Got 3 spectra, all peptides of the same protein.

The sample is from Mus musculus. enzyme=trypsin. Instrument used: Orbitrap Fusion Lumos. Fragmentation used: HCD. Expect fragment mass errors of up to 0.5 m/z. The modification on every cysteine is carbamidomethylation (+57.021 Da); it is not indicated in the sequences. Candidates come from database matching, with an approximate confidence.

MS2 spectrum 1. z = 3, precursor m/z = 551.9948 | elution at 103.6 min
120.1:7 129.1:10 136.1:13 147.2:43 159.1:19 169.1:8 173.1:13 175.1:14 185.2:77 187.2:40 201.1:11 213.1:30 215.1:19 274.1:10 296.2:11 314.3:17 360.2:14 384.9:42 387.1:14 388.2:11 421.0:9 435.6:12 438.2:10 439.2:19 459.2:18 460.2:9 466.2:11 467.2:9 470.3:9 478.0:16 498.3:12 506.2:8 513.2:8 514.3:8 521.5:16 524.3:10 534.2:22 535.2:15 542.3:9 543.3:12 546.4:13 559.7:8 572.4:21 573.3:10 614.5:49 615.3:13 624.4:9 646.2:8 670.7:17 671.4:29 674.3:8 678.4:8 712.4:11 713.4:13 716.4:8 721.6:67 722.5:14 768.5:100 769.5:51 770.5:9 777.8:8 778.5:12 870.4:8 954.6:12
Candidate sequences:
1) VLTLGESWPVLVGKR, probability 0.99
Peaks accounted for: 768.5 [y7+], 185.2 [a2+], 721.6 [y13++], 769.5 [y7+ isotope], 614.5 [y11++], 384.9 [y7++], 213.1 [b2+], 671.4 [y6+], 572.4 [y5+], 159.1 [immonium W], 459.2 [y4+], 314.3 [b3+], 478.0 [y8++], 521.5 [y9++], 360.2 [y3+], 175.1 [y1+], 954.6 [y8+], 296.2 [b3-H2O+], 573.3 [y5+ isotope], 542.3 [b10++]

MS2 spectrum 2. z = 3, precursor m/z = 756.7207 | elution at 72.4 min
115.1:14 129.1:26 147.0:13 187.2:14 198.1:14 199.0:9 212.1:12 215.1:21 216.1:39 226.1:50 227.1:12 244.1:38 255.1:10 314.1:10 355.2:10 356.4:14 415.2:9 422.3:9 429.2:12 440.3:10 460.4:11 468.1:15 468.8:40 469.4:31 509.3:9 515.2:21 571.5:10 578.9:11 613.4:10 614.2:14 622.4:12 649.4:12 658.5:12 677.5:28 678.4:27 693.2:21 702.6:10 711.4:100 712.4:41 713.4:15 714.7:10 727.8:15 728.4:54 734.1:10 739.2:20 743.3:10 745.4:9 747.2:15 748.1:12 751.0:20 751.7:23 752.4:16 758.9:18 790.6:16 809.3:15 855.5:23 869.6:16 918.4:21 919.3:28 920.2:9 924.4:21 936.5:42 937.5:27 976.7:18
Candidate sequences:
1) TNTDQESRLESAPQPVTGLPK, probability 0.99
Peaks accounted for: 711.4 [y7+], 226.1 [y2-H2O+], 936.5 [y9+], 712.4 [y7+ isotope], 468.8 [y9++], 216.1 [b2+], 244.1 [y2+], 937.5 [y9+ isotope], 129.1 [y1-H2O+], 515.2 [y5+], 751.0 [precursor-H2O+++], 976.7 [y18++], 790.6 [y15++], 747.2 [y14++], 614.2 [y6+], 356.4 [y7++], 198.1 [b2-H2O+], 147.0 [y1+], 622.4 [b11-H2O++], 578.9 [b10-H2O++]

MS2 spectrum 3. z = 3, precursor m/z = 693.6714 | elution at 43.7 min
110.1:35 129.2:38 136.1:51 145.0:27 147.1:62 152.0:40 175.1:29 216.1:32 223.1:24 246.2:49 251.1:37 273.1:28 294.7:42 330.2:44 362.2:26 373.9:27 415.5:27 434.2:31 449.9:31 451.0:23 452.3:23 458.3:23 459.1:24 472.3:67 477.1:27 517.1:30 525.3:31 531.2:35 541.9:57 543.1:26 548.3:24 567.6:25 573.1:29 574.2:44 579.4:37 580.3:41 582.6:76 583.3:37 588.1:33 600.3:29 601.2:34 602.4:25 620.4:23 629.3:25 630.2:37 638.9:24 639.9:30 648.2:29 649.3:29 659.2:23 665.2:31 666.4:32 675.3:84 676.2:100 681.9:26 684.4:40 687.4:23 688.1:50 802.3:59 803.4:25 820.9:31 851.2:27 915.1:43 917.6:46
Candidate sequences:
1) HLEHAASTSDDLSDKPEVK, probability 0.99
Peaks accounted for: 582.6 [b11++], 472.3 [y4+], 147.1 [y1+], 802.3 [y7+], 246.2 [y2+], 917.6 [b17++], 330.2 [b6++], 915.1 [y17++], 294.7 [b5++], 251.1 [b2+], 110.1 [immonium H], 525.3 [b10++], 648.2 [y18+++], 600.3 [y5+], 573.1 [y10++], 373.9 [b7++], 362.2 [b3-H2O+], 567.6 [y16+++], 803.4 [y7+ isotope], 223.1 [a2+], 458.3 [y8++], 659.2 [b6+]

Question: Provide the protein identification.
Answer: Lysine-specific demethylase 3A (Kdm3a, Q6PCM1).

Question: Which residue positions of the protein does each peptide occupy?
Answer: VLTLGESWPVLVGKR (2-16), TNTDQESRLESAPQPVTGLPK (396-416), HLEHAASTSDDLSDKPEVK (440-458).

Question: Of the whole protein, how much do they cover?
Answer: They cover 4% of the protein, 55 of its 1323 residues.